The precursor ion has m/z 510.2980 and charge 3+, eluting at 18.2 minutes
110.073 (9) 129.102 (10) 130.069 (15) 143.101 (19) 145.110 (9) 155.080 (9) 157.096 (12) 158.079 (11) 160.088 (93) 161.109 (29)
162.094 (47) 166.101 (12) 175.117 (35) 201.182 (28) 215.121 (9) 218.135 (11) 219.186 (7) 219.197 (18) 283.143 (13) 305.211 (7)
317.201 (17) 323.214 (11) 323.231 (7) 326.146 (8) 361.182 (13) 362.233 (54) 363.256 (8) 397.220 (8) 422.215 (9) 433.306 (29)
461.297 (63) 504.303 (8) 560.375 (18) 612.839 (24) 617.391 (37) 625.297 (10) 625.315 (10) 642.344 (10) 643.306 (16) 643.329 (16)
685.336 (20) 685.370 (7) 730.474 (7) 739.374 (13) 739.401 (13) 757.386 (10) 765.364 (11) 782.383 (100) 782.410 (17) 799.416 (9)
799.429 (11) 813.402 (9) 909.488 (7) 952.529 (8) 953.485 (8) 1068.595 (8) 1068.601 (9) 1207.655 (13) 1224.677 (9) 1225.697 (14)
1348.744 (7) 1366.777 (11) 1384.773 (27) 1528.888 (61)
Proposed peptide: [+304.2054]-GVVGLPGQRGER
Confidence: 99%
Other contenders: none found
Intensity explained: 39%; Bonds covered: 7 of 11; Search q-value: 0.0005; From protein: Collagen alpha-1(I) chain (Col1a1, P11087); Residues: 948-959; Precursor neutral mass: 1527.872 Da; Residues whose order the peaks leave open: P6-R9, G10-E11
Fragment annotation: 175.117 is y1+, 361.182 is y3+, 799.416 is y7+, 1068.595 is y10+, 362.233 is b1+, 461.297 is b2+, 560.375 is b3+, 617.391 is b4+, 730.474 is b5+, 685.336 is y6-NH3+, 782.383 is y7-NH3+, 433.306 is a2+, 1528.888 is p+, 305.211 is whole tag

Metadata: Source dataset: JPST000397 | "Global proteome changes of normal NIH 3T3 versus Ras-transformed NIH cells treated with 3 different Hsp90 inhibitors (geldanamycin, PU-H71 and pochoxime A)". Sample source (organism): Mus musculus. Sample details: material: cultured fibroblast cells; time: 24 h treatment; medium: DMEM with 10% fetal bovine serum; mixed in run: normal NIH-3T3 and Ras-transformed NIH-3T3 cells treated with vehicle (DMSO), geldanamycin, PU-H71 or pochoxime A. The proteins had been digested by trypsin. Data were collected on TripleTOF 5600.